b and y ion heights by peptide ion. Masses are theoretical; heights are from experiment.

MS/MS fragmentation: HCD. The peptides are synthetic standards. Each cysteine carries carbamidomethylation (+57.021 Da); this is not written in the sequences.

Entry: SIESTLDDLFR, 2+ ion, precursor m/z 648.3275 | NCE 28
<peaks>
1095.532; 90 = y9
966.489; 67 = y8
879.457; 30 = y7
778.409; 38 = y6
665.325; 51 = y5
550.298; 20 = y4
548.269; 4 = y9^2+
518.246; 2 = b5
483.748; 1 = y8^2+
440.232; 3 = y7^2+
435.271; 12 = y3
417.198; 7 = b4
389.708; 3 = y6^2+
330.166; 31 = b3
322.187; 13 = y2
201.123; 100 = b2
175.119; 10 = y1
</peaks>

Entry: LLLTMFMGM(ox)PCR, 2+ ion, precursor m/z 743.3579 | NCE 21
<peaks>
1259.540; 30 = y10
1146.456; 58 = y9
1054.513; 42 = b9
1045.409; 46 = y8
914.368; 100 = y7
907.478; 10 = b8
850.457; 23 = b7
767.300; 64 = y6
719.416; 25 = b6
636.259; 95 = y5
630.274; 60 = y10^2+
579.238; 19 = y4
573.732; 13 = y9^2+
572.348; 20 = b5
441.307; 31 = b4
432.202; 83 = y3
340.259; 25 = b3
227.175; 52 = b2
175.119; 9 = y1
</peaks>

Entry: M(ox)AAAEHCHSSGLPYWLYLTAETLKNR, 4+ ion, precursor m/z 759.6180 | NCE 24
<peaks>
1208.663; 17 = y10
1056.560; 17 = y18^2+
1045.600; 17 = y9
1013.044; 17 = y17^2+
969.528; 17 = y16^2+
963.476; 33 = y25^3+
939.797; 67 = y24^3+
932.516; 50 = y8
916.437; 83 = b24^3+
916.118; 50 = y23^3+
914.401; 50 = b16^2+
884.475; 100 = y14^2+
857.859; 33 = b15^2+
831.468; 33 = y7
764.819; 33 = b14^2+
754.417; 50 = y12^2+
750.395; 17 = y19^3+
661.377; 17 = y11^2+
634.761; 67 = b12^2+
589.986; 50 = y14^3+
578.219; 17 = b11^2+
506.192; 17 = b9^2+
462.676; 17 = b8^2+
290.117; 33 = b3
219.080; 67 = b2
</peaks>

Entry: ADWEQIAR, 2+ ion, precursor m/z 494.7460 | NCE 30
<peaks>
917.448; 13 = y7
802.421; 49 = y6
630.252; 2 = b5
616.341; 100 = y5
502.193; 3 = b4
487.299; 82 = y4
401.714; 19 = y6^2+
373.151; 9 = b3
359.240; 24 = y3
246.156; 24 = y2
187.071; 18 = b2
175.119; 15 = y1
</peaks>